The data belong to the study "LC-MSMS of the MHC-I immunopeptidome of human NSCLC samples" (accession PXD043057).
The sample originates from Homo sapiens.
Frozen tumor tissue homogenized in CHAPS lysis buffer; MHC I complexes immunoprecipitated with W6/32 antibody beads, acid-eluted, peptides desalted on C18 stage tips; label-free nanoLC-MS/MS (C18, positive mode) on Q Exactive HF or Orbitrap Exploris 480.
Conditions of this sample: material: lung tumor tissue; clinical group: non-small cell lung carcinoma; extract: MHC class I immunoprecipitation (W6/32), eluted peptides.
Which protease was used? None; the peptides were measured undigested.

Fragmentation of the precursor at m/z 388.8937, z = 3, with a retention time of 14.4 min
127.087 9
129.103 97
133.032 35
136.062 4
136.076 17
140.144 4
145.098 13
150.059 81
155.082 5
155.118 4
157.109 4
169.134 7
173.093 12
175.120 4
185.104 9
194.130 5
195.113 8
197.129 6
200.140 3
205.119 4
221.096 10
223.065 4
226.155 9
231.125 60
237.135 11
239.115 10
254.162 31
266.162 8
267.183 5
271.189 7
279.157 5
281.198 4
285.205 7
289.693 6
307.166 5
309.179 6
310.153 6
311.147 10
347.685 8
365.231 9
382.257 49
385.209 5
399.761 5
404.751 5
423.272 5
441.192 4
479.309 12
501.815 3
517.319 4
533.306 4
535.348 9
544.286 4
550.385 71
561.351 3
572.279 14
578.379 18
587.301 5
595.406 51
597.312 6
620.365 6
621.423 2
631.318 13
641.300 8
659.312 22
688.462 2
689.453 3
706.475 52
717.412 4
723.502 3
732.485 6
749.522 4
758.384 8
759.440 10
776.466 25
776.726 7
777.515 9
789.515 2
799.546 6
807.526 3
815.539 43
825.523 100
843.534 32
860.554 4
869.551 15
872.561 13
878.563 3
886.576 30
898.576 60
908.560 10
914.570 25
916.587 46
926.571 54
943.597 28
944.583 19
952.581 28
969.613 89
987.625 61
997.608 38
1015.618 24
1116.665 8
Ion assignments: y1 150.059; y2 221.096; y5 587.301; b2 254.162; b3 382.257; b4 479.309; b5 578.379; b5 2+ 289.693; b6 706.475; b7 843.534; b8 944.583; b9 1015.618; y4-H2O 441.192; b2-NH3 237.135; b3-NH3 365.231; b5-NH3 561.351; b6-H2O 688.462; b6-NH3 689.453; b7-H2O 825.523; b8-H2O 926.571; b9-H2O 997.608; a5 550.385; a7 815.539; a8 916.587; a9 987.625; int HTA 310.153
Sequence: PRKPVKHTAM
Match probability: 98%
Modifications: none; Chemical formula: C51H89N17O12S; Monoisotopic mass: 1163.6597 Da; Precursor mass error: -0.4 ppm; Bonds covered: 8 of 9; Protein: Filamin-A (FLNA, P21333); Order taken from the database: P1-R2